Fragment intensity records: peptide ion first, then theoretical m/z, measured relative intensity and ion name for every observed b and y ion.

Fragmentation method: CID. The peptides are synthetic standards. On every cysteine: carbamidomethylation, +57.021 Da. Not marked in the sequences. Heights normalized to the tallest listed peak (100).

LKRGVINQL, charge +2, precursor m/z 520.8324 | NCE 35
228.158;2.2% b4^2+
242.186;15.2% b2
260.160;5.3% y2
277.692;0.1% b5^2+
334.234;3.3% b6^2+
374.203;9.3% y3
391.256;12.6% b7^2+
398.287;10.9% b3
400.243;5.9% y7^2+
455.285;82.6% b8^2+
455.309;82.6% b4
464.290;100.0% y8^2+
487.287;3.2% y4
554.377;17.4% b5
586.356;0.3% y5
643.377;1.3% y6
667.461;47.8% b6
781.504;24.9% b7
799.478;10.3% y7
909.563;2.0% b8
927.573;1.2% y8

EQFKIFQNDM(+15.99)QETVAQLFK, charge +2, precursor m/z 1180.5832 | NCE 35
405.177;5.0% b3
407.265;13.4% y3
532.293;4.6% y9^2+
533.272;6.3% b4
535.324;24.7% y4
606.361;60.6% y5
646.356;24.1% b5
663.324;1.3% y11^2+
705.429;24.4% y6
713.327;3.9% b11^2+
720.345;1.8% y12^2+
777.848;12.9% b12^2+
784.375;1.4% y13^2+
793.424;46.7% b6
806.477;40.6% y7
828.372;8.5% b13^2+
877.906;11.4% b14^2+
914.451;5.4% y15^2+
921.483;23.5% b7
935.520;28.6% y8
977.454;3.5% b16^2+
978.498;15.4% y16^2+
1033.996;19.7% b17^2+
1035.526;16.3% b8
1052.033;40.9% y17^2+
1063.578;26.1% y9
1107.530;26.0% b18^2+
1116.062;2.8% y18^2+
1150.553;76.8% b9
1210.614;53.6% y10
1297.588;6.0% b10
1325.641;25.8% y11
1425.647;4.2% b11
1439.683;41.3% y12
1554.689;12.6% b12
1567.742;28.4% y13
1655.737;4.9% b13
1714.811;100.0% y14
1754.805;23.4% b14
1825.843;10.8% b15
1827.895;35.8% y15
1953.901;3.1% b16
1955.990;4.0% y16

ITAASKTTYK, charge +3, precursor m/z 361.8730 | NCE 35
147.113;0.7% y1
206.116;0.1% y3^2+
215.139;13.6% b2
256.639;1.4% y4^2+
286.674;0.7% b6^2+
310.176;0.6% y2
320.687;0.6% y5^2+
337.198;0.6% b7^2+
357.213;0.7% b4
364.203;0.3% y6^2+
387.721;0.3% b8^2+
399.721;6.2% y7^2+
411.224;0.9% y3
435.240;100.0% y8^2+
444.245;0.5% b5
469.253;0.8% b9^2+
485.764;62.5% y9^2+
512.271;1.7% y4
572.340;0.6% b6
640.366;0.2% y5
673.388;0.1% b7
727.398;0.8% y6
774.436;0.2% b8
798.436;0.4% y7
869.473;0.1% y8

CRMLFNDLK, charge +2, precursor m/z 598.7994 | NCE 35
245.137;0.4% y4^2+
260.197;27.4% y2
281.135;0.1% b4^2+
317.139;1.7% b2
375.213;1.6% y6^2+
375.224;1.6% y3
411.691;1.4% b6^2+
448.180;1.3% b3
469.205;8.3% b7^2+
489.267;3.0% y4
525.747;2.1% b8^2+
561.264;6.6% b4
636.335;3.4% y5
708.332;7.7% b5
749.419;2.0% y6
822.375;4.9% b6
880.460;3.3% y7
937.402;100.0% b7
1036.561;0.1% y8
1050.486;28.1% b8

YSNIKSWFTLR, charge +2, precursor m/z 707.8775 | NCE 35
251.103;2.3% b2
288.203;1.4% y2
303.666;0.2% b5^2+
347.182;5.1% b6^2+
365.146;14.1% b3
389.251;4.9% y3
405.219;0.1% y6^2+
440.222;0.1% b7^2+
469.266;5.4% y7^2+
478.230;10.8% b4
525.808;3.2% y8^2+
536.319;12.8% y4
564.280;0.4% b9^2+
582.830;18.5% y9^2+
606.325;2.4% b5
626.346;20.3% y10^2+
693.357;6.0% b6
722.398;22.6% y5
809.430;100.0% y6
879.436;2.2% b7
937.525;76.6% y7
1026.504;2.1% b8
1050.609;12.0% y8
1127.552;1.4% b9
1164.652;3.3% y9
1240.636;2.6% b10
1251.684;0.5% y10

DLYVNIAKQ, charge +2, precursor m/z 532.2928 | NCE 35
229.118;22.0% b2
230.150;1.7% y4^2+
275.171;42.0% y2
287.171;0.1% y5^2+
336.706;0.1% y6^2+
346.208;29.3% y3
392.182;39.8% b3
418.237;25.7% y7^2+
459.258;18.9% b8^2+
459.293;18.9% y4
474.779;3.9% y8^2+
491.250;29.9% b4
573.336;61.5% y5
605.293;8.0% b5
672.404;59.7% y6
718.377;48.0% b6
789.414;82.9% b7
835.467;68.6% y7
917.509;100.0% b8
948.551;0.1% y8

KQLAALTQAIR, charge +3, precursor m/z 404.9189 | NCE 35
129.084;18.4% b2^2+
175.119;9.8% y1
180.124;0.2% y3^2+
221.145;2.4% b4^2+
244.153;13.9% y4^2+
257.161;5.0% b2
288.203;28.5% y2
294.677;65.3% y5^2+
313.205;20.5% b6^2+
351.219;13.8% y6^2+
359.240;67.5% y3
363.729;100.0% b7^2+
370.245;5.9% b3
422.256;4.3% y8^2+
427.758;36.3% b8^2+
441.282;7.4% b4
463.277;41.4% b9^2+
478.798;3.3% y9^2+
487.299;75.6% y4
512.319;35.2% b5
519.819;18.0% b10^2+
542.827;1.5% y10^2+
588.346;31.6% y5
625.403;46.4% b6
701.430;1.7% y6
726.451;8.8% b7
772.468;0.1% y7
843.505;0.1% y8
854.509;0.5% b8
925.547;0.8% b9

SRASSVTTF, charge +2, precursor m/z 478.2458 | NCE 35
166.086;42.9% y1
244.140;2.4% b2
245.124;1.0% b5^2+
267.134;58.9% y2
315.178;1.7% b3
345.182;1.6% b7^2+
368.182;43.8% y3
395.706;39.7% b8^2+
402.210;4.3% b4
434.730;2.0% y8^2+
467.250;4.1% y4
489.242;6.1% b5
554.282;3.1% y5
588.310;63.4% b6
641.314;1.0% y6
689.358;76.7% b7
712.351;4.0% y7
790.405;100.0% b8

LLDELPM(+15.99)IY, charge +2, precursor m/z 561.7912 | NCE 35
182.081;11.5% y1
227.175;1.7% b2
295.165;4.3% y2
342.202;2.0% b3
442.201;1.5% y3
471.245;30.3% b4
539.253;100.0% y4
584.329;42.7% b5
652.337;5.8% y5
681.382;0.6% b6
781.380;0.9% y6
828.417;7.7% b7
896.407;1.9% y7
941.501;19.6% b8

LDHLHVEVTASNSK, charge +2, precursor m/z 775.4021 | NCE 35
229.118;0.2% b2
234.145;1.6% y2
348.188;11.5% y3
366.177;22.9% b3
418.211;2.1% y8^2+
422.719;0.5% b7^2+
435.220;8.0% y4
472.253;0.6% b8^2+
479.261;16.0% b4
506.257;7.8% y5
522.777;1.3% b9^2+
536.275;5.3% y10^2+
558.296;1.4% b10^2+
592.817;3.7% y11^2+
607.305;17.0% y6
616.320;21.2% b5
658.833;1.9% b12^2+
661.347;91.9% y12^2+
702.349;6.8% b13^2+
706.373;15.6% y7
715.389;31.5% b6
718.860;12.6% y13^2+
835.416;43.9% y8
844.431;11.7% b7
934.484;46.1% y9
943.500;18.9% b8
1044.547;6.2% b9
1071.543;100.0% y10
1115.584;6.7% b10
1184.627;21.5% y11
1202.616;2.6% b11
1316.659;3.9% b12
1321.686;0.6% y12
1403.691;2.3% b13